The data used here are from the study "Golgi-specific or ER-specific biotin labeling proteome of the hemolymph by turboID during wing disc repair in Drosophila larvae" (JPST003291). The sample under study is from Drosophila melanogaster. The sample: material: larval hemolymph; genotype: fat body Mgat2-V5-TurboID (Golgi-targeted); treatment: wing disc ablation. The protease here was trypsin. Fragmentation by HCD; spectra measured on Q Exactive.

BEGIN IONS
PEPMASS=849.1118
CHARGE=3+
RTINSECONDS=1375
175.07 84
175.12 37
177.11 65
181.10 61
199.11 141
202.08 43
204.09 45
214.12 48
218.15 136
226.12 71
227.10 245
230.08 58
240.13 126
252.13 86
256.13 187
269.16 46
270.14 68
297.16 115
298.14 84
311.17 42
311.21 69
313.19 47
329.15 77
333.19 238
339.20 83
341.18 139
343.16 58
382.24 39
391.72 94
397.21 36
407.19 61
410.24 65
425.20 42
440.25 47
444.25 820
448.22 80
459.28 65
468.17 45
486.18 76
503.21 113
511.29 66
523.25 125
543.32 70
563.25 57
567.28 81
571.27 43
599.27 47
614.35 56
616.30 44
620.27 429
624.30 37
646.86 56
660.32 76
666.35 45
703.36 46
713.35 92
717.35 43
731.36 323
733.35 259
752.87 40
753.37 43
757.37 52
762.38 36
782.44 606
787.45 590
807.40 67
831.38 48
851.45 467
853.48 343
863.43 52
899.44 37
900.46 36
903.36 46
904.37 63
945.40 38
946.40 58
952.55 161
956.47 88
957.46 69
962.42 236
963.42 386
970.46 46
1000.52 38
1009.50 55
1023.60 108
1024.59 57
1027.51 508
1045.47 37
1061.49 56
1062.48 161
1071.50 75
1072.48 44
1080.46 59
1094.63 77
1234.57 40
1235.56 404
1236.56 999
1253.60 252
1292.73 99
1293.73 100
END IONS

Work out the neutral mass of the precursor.
Take the m/z, subtract 1.00728, multiply what remains by 3, and you get 2544.314 Da.

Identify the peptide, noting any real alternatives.
KTEETAAPAGAPEPTAAVAPAAVPEAK
Certainty: high

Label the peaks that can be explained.
218.15 → y2
444.25 → y4
543.32 → y5
614.35 → y6
782.44 → y8
391.72 → y8++
853.48 → y9
952.55 → y10
1094.63 → y12
1292.73 → y14
646.86 → y14++
660.32 → b6
731.36 → b7
899.44 → b9
956.47 → b10
1027.51 → b11
1253.60 → b13
341.18 → b3-H2O
571.27 → b5-H2O
713.35 → b7-H2O
1009.50 → b11-H2O
717.35 → b15-H2O++
752.87 → b16-H2O++
753.37 → b16-NH3++
703.36 → a7
181.10 → PT-H2O internal
199.11 → PT internal
226.12 → PAG internal
227.10 → PE internal
240.13 → AAP internal
252.13 → PTA-H2O internal
270.14 → PTA internal
297.16 → APAG internal
298.14 → APE internal
311.17 → AAPA internal
313.19 → AAVA internal
339.20 → AVAP internal
397.21 → AVPE internal
425.20 → PEPT internal
440.25 → PTAAV internal
511.29 → PTAAVA internal
523.25 → PAGAPE internal
567.28 → PEPTAA internal
1293.73 → y14 isotope

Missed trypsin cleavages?
Cleavage was missed after K1, for a total of 1.

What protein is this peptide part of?
Protein bangles and beads (bnb, P29746), residues 353 to 379.

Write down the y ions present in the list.
y2, y4, y5, y6, y8, y9, y10, y12 and y14.

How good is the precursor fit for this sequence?
Theory gives m/z 849.1097; the error is then +2.5 ppm.